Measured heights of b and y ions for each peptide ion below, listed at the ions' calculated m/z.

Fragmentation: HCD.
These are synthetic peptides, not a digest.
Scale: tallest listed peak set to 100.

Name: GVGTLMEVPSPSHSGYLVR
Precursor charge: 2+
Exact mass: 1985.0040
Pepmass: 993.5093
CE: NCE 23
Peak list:
175.119	5% [y1]
428.250	2% [b5]
559.291	2% [b6]
688.333	11% [b7]
694.388	2% [y6]
779.888	3% [y14++]
787.402	44% [b8]
836.430	5% [y15++]
886.954	3% [y16++]
915.464	8% [y17++]
971.487	6% [b10]
1015.532	9% [y9]
1199.617	100% [y11]
1292.630	2% [b13]
1298.685	14% [y12]
1427.728	5% [y13]
1558.768	2% [y14]

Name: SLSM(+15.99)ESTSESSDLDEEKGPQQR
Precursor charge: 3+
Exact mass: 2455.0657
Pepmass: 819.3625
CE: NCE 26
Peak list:
201.123	21% [b2]
288.155	4% [b3]
357.206	5% [y6++]
528.289	5% [y4]
564.233	6% [b5]
585.310	17% [y5]
600.304	7% [y10++]
701.334	11% [y12++]
713.405	4% [y6]
744.850	25% [y13++]
809.371	15% [y14++]
842.448	6% [y7]
852.887	57% [y15++]
903.411	46% [y16++]
946.927	100% [y17++]
971.490	5% [y8]
1011.448	86% [y18++]
1084.966	16% [y19++]
1086.517	7% [y9]
1128.482	76% [y20++]
1199.601	6% [y10]

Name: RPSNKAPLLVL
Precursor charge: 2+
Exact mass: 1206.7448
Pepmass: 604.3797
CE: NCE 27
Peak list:
231.170	7% [y2]
344.254	1% [y3]
376.214	1% [b7++]
432.756	10% [b8++]
455.236	1% [b4]
489.298	64% [b9++]
538.832	100% [b10++]
554.391	6% [y5]
583.331	4% [b5]
654.368	17% [b6]
864.505	7% [b8]
977.589	10% [b9]
1051.651	1% [y10]

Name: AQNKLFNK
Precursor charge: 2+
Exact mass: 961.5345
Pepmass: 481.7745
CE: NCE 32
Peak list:
147.113	35% [y1]
200.103	54% [b2]
261.156	42% [y2]
314.146	8% [b3]
382.227	8% [y6++]
408.224	39% [y3]
442.241	8% [b4]
446.256	8% [y7++]
521.308	38% [y4]
555.325	20% [b5]
649.403	24% [y5]
702.393	14% [b6]
763.446	100% [y6]
816.436	6% [b7]
891.505	4% [y7]

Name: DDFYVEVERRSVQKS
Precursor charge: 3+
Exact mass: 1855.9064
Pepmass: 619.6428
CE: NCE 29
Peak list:
106.050	4% [y1]
231.061	29% [b2]
234.145	3% [y2]
378.130	17% [b3]
430.757	9% [y7++]
541.193	3% [b4]
544.812	5% [y9++]
548.304	1% [y5]
609.333	24% [y10++]
658.868	70% [y11++]
740.399	100% [y12++]
812.392	6% [b13++]
813.934	65% [y13++]
871.447	6% [y14++]
876.439	8% [b14++]

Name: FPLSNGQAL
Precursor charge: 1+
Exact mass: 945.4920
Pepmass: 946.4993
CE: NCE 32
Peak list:
132.102	9% [y1]
245.128	100% [b2]
331.198	13% [y3]
358.213	68% [b3]
445.245	71% [b4]
559.287	49% [b5]
589.294	28% [y6]
616.309	68% [b6]
744.367	63% [b7]
799.431	59% [y8]
815.405	41% [b8]

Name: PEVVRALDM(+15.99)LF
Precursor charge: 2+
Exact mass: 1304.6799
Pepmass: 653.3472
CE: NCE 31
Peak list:
166.086	17% [y1]
227.103	34% [b2]
279.170	13% [y2]
326.171	13% [b3]
425.239	2% [b4]
426.206	3% [y3]
440.748	29% [b8++]
514.266	100% [b9++]
570.808	8% [b10++]
581.341	7% [b5]
652.378	4% [b6]
765.462	14% [b7]
880.489	25% [b8]
980.523	8% [y8]
1027.524	30% [b9]
1079.592	16% [y9]
1140.608	8% [b10]
1208.634	6% [y10]